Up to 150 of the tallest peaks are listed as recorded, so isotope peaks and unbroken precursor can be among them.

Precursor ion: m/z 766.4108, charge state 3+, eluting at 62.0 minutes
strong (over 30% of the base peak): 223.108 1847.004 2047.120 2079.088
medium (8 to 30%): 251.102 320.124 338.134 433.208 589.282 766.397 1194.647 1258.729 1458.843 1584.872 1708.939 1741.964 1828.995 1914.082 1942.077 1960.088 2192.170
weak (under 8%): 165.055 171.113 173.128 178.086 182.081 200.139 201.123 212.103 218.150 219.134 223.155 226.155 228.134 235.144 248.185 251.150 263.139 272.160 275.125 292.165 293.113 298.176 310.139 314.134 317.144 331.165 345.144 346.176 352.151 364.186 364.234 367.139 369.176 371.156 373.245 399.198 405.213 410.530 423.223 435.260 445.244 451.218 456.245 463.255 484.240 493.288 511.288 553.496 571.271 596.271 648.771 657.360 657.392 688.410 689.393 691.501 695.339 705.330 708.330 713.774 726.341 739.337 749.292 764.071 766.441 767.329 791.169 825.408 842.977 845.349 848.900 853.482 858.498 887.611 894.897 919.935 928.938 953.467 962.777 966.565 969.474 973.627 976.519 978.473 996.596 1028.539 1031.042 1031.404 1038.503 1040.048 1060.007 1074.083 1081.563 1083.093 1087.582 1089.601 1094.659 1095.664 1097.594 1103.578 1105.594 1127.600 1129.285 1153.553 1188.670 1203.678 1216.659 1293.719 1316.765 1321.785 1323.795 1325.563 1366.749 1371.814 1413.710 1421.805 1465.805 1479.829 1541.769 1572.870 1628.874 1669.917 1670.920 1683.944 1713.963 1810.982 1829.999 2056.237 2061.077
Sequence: SYSIYVYKVLKQVHPDTGIS
ID confidence: secure
Modifications: none; Chemical formula: C107H165N25O31; Theoretical neutral mass: 2296.2103 Da; Matched intensity: 66%; Neutral mass: 2296.211 Da
Fragment matches:
int. GI	171.113
int. QV-CO	200.139
y2-H2O	201.123
y2	219.134
a2	223.108
int. QV	228.134
int. YV-CO	235.144
b2	251.102
int. YV	263.139
int. TGI	272.160
int. YK	292.165
a3	310.139
int. PDT	314.134
b3-H2O	320.124
b3	338.134
int. YSI-H2O	346.176
int. YSI	364.186
int. PDTG	371.156
a4	423.223
b4-H2O	433.208
b4	451.218
int. SIYV	463.255
int. PDTGI	484.240
int. KQVH	493.288
y6-H2O	571.271
y6	589.282
b5-H2O	596.271
b6-H2O	695.339
y7-H2O	708.330
y7	726.341
y8	825.408
y9	953.467
b18-H2O²⁺	1031.042
b18²⁺	1040.048
y10	1081.563
b19-H2O²⁺	1087.582
b9	1103.578
y19²⁺	1105.594
a10	1188.670
y11	1194.647
b10	1216.659
y12	1293.719
y13	1421.805
y14	1584.872
y15	1683.944
b14	1708.939
y16-H2O	1828.995
y16-H2O+i	1829.999
y16	1847.004
y17-H2O	1942.077
y17	1960.088
y18	2047.120
b18-H2O	2061.077
b18	2079.088
b19	2192.170

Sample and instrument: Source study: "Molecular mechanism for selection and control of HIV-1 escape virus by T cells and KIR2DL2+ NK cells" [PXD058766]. Organisms in this study: Homo sapiens and Human immunodeficiency virus 1. Conditions of this sample: strain: CD4.221-C*12:02; material: B lymphoblastoid cells; treatment: HIV-1 NL4-3 PolV472A infection; genotype: virus Pol V472A mutant; time: 3 days post infection; extract: HLA class I peptides (W6/32 immunoprecipitation); fraction: even fraction pool. The peptides under study were measured in the absence of a protease digestion step. Instrument = Q Exactive HF.